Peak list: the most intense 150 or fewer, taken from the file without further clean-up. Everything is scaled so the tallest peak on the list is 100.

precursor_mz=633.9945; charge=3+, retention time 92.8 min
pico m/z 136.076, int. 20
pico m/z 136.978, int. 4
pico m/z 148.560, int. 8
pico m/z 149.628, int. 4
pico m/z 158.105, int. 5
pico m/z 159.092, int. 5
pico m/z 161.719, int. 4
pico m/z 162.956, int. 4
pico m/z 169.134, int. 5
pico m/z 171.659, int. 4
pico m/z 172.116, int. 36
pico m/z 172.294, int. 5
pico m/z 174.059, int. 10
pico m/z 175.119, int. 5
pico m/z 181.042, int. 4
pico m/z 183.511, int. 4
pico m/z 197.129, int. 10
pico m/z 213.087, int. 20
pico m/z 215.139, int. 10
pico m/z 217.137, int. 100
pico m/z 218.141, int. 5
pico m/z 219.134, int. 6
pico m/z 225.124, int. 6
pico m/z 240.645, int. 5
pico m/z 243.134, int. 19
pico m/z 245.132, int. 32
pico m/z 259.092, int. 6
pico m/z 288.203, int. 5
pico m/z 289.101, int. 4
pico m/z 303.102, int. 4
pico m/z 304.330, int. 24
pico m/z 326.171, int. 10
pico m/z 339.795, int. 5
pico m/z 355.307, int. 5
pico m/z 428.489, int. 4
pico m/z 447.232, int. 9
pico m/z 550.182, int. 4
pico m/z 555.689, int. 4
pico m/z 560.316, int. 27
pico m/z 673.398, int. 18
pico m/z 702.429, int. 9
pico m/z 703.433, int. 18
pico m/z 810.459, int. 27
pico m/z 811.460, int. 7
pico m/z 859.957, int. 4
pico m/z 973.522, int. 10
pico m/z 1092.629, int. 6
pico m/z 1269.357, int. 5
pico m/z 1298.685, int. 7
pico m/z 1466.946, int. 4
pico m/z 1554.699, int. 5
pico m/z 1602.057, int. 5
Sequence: MLELDPDLYHILANSR
How sure: very strong
Modifications: none
Chemical formula: C84H134N22O26S
Calculated mass: 1898.9560 Da
Precursor error: +3.0 ppm
Explained intensity: 57%
Backbone bonds with an ion: 8 of 15
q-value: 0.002
Order not fixed by the main ion series: M1-L2, E3-D5, P6-L8, A13-S15
Peak labels:
136.08,imm. Y
175.12,y1
213.09,int(DP)
215.14,int(LE-CO)
217.14,a2
218.14,a2 iso1
225.12,int(LE-H2O)
243.13,int(LE)
245.13,b2
326.17,int(LDP)
447.23,y4
560.32,y5
673.40,y6
810.46,y7
811.46,y7 iso1
973.52,y8
1298.69,y11

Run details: Cleaved with trypsin. MS instrument: Q Exactive.